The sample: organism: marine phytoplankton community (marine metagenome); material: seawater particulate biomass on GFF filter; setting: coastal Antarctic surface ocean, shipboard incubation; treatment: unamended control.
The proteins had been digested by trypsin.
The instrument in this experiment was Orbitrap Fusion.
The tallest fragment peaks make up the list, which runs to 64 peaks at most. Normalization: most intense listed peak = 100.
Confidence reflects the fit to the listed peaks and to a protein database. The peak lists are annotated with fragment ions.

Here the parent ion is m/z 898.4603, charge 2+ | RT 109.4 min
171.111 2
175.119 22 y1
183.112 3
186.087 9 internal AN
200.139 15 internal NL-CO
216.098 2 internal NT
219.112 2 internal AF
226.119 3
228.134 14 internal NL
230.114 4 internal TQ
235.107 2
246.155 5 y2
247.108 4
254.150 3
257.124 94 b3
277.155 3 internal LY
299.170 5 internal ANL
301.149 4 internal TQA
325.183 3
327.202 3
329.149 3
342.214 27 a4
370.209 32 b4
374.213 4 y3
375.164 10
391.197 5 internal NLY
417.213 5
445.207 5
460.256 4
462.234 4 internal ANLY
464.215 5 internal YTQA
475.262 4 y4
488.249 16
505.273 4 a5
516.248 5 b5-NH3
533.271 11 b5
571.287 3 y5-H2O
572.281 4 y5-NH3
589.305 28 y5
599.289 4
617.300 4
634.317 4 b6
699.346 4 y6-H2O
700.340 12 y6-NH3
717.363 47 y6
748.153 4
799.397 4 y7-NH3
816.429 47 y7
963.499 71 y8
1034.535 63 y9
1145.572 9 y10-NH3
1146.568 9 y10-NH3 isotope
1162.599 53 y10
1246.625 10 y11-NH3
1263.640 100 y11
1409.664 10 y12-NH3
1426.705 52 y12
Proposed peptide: AANLYTQAFVQNTQAR, 0.99
Modified residues: none; Calculated monoisotopic mass: 1794.9013 Da; Mass error: +2.6 ppm; Share of listed intensity explained: 91%; Cleavages seen: 13 of 15; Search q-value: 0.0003; Order not fixed by the main ion series: A1-N3